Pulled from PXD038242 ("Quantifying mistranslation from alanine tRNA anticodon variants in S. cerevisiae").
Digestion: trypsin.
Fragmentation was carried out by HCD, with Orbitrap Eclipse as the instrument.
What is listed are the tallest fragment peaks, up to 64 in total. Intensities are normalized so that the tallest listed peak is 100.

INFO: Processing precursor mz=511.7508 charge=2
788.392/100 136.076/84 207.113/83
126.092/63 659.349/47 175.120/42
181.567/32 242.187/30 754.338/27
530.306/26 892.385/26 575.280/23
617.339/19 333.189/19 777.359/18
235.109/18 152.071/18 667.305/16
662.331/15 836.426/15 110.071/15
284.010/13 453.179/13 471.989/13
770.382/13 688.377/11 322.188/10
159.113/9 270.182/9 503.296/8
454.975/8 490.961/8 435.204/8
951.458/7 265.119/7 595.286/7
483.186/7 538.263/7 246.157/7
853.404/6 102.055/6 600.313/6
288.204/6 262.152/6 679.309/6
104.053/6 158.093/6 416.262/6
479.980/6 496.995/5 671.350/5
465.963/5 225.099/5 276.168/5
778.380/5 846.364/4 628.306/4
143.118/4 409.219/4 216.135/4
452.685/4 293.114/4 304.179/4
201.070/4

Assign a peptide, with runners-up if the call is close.
AYEENQLR (secure, 99%)

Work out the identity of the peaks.
175.120 → y_1
288.204 → y_2
416.262 → y_3
530.306 → y_4
659.349 → y_5
788.392 → y_6
951.458 → y_7
235.109 → b_2
158.093 → y_1-NH3
770.382 → y_6-H2O
207.113 → a_2
265.119 → internal-YE-CO
293.114 → internal-YE
102.055 → E immonium
136.076 → Y immonium

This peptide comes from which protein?
Transcriptional protein SWT1 (SWT1, Q12104), residues 287 to 294.

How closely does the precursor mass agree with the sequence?
The calculated m/z comes out at 511.7487, for an error of +4.1 ppm.